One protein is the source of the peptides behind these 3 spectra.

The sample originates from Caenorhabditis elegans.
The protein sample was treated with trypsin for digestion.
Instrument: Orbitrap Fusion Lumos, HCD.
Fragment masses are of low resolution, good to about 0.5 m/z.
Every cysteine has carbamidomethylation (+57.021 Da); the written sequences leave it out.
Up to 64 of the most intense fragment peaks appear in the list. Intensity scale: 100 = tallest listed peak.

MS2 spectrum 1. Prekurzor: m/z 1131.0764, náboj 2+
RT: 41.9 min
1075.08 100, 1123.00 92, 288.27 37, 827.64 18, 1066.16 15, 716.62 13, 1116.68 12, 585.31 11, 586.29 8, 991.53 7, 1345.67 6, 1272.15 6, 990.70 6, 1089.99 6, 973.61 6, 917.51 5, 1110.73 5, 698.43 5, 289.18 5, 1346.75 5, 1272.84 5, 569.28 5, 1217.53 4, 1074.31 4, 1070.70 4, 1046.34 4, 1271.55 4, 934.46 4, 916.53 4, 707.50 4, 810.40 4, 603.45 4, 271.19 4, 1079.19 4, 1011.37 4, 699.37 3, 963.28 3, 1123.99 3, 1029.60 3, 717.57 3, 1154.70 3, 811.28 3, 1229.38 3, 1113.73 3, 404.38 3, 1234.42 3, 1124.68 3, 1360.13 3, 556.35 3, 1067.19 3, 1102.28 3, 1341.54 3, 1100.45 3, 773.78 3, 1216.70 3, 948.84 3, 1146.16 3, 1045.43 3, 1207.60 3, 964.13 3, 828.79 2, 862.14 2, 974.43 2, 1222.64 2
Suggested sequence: RIWELEYPEEAEISLDRL
Estimated confidence: 99%
Explained peaks: y2-NH3 (271.19); y2 (288.27); b4 (585.31); y5 (603.45); y6 (716.62); y6 13C (717.57); b6-NH3 (810.40); b6 (827.64); b6 13C (828.79); y8 (916.53); b7-NH3 (973.61); b7-NH3 13C (974.43); b7 (990.70); b8-NH3 (1070.70); parent-NH3^2 (1123.00); b9 (1216.70); b10 (1345.67); b10 13C (1346.75)

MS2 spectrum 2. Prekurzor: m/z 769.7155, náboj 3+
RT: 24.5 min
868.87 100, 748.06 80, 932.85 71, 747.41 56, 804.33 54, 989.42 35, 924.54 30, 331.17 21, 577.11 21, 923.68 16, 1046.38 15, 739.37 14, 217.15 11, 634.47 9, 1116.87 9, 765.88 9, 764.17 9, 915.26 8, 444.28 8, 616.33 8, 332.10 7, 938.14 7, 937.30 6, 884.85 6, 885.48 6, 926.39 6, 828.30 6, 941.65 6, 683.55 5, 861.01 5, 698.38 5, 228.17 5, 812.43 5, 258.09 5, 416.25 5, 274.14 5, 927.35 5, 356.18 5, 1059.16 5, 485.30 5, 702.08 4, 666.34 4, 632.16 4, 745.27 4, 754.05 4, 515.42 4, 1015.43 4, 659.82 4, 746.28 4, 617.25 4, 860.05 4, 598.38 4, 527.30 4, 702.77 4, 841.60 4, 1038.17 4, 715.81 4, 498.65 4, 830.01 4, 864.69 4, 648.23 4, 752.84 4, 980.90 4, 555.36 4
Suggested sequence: SENLQEIPEDIANRTHGEVR
Estimated confidence: 99%
Explained peaks: b2 (217.15); y2 (274.14); b3 (331.17); b4 (444.28); y10^2 (577.11); y11^2 (634.47); y6 (698.38); y13^2 (747.41); parent-H2O^3 (764.17); y14^2 (804.33); y15^2 (868.87); y16-H2O^2 (923.68); b16^2 (924.54); y16^2 (932.85); y17^2 (989.42); y18^2 (1046.38)

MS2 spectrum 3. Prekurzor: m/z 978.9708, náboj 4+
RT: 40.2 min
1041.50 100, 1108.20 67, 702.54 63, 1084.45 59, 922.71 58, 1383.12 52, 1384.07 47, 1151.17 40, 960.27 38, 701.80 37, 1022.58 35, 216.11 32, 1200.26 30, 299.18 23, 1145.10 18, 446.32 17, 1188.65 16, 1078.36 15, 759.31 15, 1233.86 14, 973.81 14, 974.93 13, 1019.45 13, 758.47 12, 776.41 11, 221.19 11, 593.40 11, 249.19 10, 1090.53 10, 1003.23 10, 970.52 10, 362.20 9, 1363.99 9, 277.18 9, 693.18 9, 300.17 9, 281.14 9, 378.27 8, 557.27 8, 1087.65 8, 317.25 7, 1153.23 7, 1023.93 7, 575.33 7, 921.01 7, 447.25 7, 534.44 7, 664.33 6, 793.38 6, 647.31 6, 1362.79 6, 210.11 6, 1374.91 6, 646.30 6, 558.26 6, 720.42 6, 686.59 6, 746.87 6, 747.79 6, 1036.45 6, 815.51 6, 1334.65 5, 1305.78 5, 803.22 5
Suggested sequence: NTTFEAEGGELPYEAMKVSETIIPSQAGWNKGDSQK
Estimated confidence: 99%
Explained peaks: b2 (216.11); b3-H2O (299.18); b3 (317.25); y3 (362.20); b4-H2O (446.32); y5 (534.44); b5 (593.40); b6-H2O (646.30); b6-NH3 (647.31); b6 (664.33); y13^2 (701.80); y14^2 or y7-H2O (758.47); y7-NH3 (759.31); y7 (776.41); b7 (793.38); y26^3 (960.27); y18^2 (973.81); y27^3 (1003.23); y9 or b10-NH3 (1019.45); b10 (1036.45); y10 (1090.53); y12 (1305.78); y25^2 (1383.12)

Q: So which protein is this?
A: Protein unc-87 (unc-87, P37806).

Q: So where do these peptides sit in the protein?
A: SENLQEIPEDIANRTHGEVR (267-286), NTTFEAEGGELPYEAMKVSETIIPSQAGWNKGDSQK (495-530), RIWELEYPEEAEISLDRL (548-565).

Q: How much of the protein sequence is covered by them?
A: They cover 74 of 565 residues (13%).